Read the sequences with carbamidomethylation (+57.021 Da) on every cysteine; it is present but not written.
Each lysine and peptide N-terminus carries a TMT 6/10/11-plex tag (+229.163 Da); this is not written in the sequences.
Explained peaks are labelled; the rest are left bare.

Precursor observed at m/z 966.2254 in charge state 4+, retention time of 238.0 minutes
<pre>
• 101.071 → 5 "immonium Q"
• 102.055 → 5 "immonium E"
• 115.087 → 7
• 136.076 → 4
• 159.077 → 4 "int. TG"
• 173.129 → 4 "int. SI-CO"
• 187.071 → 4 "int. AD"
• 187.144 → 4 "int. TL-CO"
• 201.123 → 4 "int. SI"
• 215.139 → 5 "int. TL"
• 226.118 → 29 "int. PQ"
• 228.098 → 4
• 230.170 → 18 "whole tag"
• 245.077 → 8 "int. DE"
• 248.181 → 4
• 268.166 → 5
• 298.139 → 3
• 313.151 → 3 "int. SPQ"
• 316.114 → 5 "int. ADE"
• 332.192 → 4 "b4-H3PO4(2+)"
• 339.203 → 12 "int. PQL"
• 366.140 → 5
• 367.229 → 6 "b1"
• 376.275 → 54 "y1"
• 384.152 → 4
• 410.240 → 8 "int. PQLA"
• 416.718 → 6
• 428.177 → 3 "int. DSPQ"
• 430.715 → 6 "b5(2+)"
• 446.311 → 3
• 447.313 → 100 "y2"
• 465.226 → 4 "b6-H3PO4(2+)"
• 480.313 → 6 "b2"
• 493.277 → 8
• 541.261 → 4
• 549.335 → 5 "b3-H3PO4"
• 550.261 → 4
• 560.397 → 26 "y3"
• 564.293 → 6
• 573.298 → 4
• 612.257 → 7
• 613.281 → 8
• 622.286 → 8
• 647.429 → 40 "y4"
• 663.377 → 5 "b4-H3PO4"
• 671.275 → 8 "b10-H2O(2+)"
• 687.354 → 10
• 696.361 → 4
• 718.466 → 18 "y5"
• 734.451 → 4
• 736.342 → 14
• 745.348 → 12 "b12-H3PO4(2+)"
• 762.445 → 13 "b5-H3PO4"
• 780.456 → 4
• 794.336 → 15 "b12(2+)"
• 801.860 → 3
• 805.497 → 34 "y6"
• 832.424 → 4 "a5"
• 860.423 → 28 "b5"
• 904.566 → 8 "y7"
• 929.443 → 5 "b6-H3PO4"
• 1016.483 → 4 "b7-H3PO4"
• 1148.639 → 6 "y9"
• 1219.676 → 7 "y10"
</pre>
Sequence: HLS[Phospho]NVS[Phospho]STGSIDMVDSPQLATLADEVSASLAK
Estimated probability: 85%
Other candidates: HLS[Phospho]NVSS[Phospho]TGSIDMVDSPQLATLADEVSASLAK [5%]
The doubt is over which residue is modified.
Mods: phosphorylation on S3 and phosphorylation on S6 | Molecular formula: C152[13C]8H269N39[15N]2O62P2S | Calculated mass: 3860.8562 Da | Precursor mass error: +4.2 ppm | Protein: Microtubule-associated protein tau (Mapt, P10637) | Residues: 699-730 | Taxon: Mus musculus | Stretches of unproven order: S3-V5, S6-D12, M13-L22, D24-E25

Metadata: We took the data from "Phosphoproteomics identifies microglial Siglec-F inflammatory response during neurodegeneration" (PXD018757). The sample was taken from Mus musculus. The sample: method: TMT labelled, phosphopeptide enrichment, LC-MS/MS. Digestion protease: trypsin. These are HCD spectra.